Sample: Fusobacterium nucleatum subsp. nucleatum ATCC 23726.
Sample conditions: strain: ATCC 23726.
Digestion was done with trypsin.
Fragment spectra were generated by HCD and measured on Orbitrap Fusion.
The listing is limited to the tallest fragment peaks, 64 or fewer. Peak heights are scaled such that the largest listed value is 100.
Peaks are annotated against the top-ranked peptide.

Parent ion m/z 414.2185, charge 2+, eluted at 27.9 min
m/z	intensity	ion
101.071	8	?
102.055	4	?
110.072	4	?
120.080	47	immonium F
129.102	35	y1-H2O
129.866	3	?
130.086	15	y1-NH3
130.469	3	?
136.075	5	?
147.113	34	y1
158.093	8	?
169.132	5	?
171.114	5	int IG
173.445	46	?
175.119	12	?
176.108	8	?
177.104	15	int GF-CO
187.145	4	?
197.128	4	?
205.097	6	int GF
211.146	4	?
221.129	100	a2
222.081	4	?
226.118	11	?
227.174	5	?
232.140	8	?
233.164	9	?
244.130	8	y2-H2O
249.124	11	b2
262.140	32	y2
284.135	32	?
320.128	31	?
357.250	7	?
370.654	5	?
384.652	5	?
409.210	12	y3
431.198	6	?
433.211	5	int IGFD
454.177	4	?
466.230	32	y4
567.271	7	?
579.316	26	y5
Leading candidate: TFIGFDK (near certain, 98%)
Mods: none
Chemical formula: C40H58N8O11
Theoretical neutral mass: 826.4225 Da
Bond coverage: 5 of 6
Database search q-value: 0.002
Species: Fusobacterium nucleatum
Neutral mass: 826.422 Da
Residues the ladder does not order: T1-F2